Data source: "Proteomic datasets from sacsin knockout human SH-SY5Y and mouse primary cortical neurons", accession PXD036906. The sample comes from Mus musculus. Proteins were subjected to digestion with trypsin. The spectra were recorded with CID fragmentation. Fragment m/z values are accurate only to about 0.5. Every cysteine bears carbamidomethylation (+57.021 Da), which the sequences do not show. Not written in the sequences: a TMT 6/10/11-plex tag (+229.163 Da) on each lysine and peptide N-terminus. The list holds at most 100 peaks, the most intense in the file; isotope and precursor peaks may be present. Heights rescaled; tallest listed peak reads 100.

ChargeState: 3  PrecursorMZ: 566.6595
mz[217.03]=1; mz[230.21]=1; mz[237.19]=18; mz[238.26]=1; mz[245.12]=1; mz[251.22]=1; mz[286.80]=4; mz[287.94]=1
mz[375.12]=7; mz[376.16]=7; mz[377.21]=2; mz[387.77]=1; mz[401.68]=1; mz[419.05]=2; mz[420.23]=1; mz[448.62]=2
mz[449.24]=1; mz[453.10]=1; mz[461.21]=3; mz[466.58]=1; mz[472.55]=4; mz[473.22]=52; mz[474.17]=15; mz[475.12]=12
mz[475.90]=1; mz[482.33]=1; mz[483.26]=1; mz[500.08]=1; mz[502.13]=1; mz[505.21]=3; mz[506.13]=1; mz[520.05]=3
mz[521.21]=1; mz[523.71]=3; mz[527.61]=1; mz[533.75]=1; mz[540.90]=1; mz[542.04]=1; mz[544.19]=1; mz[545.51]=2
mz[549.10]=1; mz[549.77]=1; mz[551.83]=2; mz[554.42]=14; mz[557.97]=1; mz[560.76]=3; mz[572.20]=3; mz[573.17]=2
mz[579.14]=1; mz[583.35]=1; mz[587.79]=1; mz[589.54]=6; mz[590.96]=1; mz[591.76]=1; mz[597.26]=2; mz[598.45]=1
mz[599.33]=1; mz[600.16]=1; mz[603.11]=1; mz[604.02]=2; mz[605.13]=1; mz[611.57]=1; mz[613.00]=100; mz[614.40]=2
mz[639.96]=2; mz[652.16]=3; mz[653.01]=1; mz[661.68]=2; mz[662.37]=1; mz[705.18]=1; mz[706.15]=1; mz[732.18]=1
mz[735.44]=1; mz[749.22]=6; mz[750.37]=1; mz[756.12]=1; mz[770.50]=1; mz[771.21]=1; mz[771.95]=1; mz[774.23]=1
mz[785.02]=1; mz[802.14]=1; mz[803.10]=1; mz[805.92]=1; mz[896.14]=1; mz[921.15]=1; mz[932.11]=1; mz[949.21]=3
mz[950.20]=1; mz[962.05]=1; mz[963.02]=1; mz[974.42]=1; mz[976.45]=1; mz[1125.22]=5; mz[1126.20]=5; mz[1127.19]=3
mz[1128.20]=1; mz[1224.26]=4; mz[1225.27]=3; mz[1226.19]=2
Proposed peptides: {"RDTSLFPFEK": "fairly confident"}
Monoisotopic mass: 1696.9554 Da
Precursor error: +0.7 ppm
Matched intensity: 23%
Cleavages seen: 2 of 9
Organism: Mus musculus
Residues the ladder does not order: R1-F6, F8-K10
Matched peaks: 652.16 y3, 749.22 y4, 375.12 y4 2+, 949.21 b6, 523.71 b7 2+, 473.22 a2, 560.76 precursor-H2O 3+, 653.01 y3 iso1, 750.37 y4 iso1, 950.20 b6 iso1